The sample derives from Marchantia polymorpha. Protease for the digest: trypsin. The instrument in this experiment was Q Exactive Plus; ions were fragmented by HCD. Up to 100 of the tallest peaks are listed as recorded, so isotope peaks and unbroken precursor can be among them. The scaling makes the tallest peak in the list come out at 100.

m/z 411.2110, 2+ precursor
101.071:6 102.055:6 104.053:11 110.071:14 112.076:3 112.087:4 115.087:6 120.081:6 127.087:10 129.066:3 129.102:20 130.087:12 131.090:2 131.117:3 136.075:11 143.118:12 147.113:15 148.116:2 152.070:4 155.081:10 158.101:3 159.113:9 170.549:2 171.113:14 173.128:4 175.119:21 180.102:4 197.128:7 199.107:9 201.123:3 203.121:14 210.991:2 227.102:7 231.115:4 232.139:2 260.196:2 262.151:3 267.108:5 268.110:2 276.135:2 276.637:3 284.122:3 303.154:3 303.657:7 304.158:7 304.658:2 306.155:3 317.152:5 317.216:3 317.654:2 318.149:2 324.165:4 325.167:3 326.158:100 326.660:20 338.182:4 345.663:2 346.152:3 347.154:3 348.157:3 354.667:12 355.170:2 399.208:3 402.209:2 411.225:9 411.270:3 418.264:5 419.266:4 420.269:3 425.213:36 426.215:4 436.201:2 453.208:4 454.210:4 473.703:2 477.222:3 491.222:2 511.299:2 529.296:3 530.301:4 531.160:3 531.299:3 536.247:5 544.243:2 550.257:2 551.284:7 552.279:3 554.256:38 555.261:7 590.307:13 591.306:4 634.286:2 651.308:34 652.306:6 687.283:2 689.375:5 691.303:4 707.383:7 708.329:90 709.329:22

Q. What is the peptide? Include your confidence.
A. IGPESYR, almost certain, 99%

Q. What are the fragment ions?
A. {"102.055": "E immonium", "112.087": "R-17 immonium", "127.087": "GP-28 internal", "136.075": "Y immonium", "143.118": "a2", "155.081": "GP internal", "171.113": "b2", "175.119": "y1", "199.107": "PE-28 internal", "227.102": "PE internal", "284.122": "GPE internal", "317.152": "y5-18(2+)", "317.654": "y5-18(2+) 13C", "326.158": "y5(2+)", "326.660": "y5(2+) 13C", "338.182": "y2", "345.663": "y6-18(2+)", "346.152": "y6-17(2+)", "354.667": "y6(2+)", "355.170": "y6(2+) 13C", "402.209": "parent-18(2+)", "425.213": "y3", "426.215": "y3 13C", "536.247": "y4-18", "554.256": "y4", "555.261": "y4 13C", "634.286": "y5-17", "651.308": "y5", "652.306": "y5 13C", "691.303": "y6-17", "708.329": "y6", "709.329": "y6 13C"}

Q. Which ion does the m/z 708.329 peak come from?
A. m/z 708.329 is assigned as y6, that is, the last 6 residues (GPESYR), charge 1+.

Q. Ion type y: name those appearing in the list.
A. y1, y2, y3, y4, y5 and y6.

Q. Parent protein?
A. Phosphate acetyltransferase (Mp_1g11710, A0AAF6AP36), residues 385 to 391; the same sequence is also encoded elsewhere (other genes: 1).

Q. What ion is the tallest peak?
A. The ion y5(2+) accounts for m/z 326.158: the last 5 residues (PESYR), charge 2+.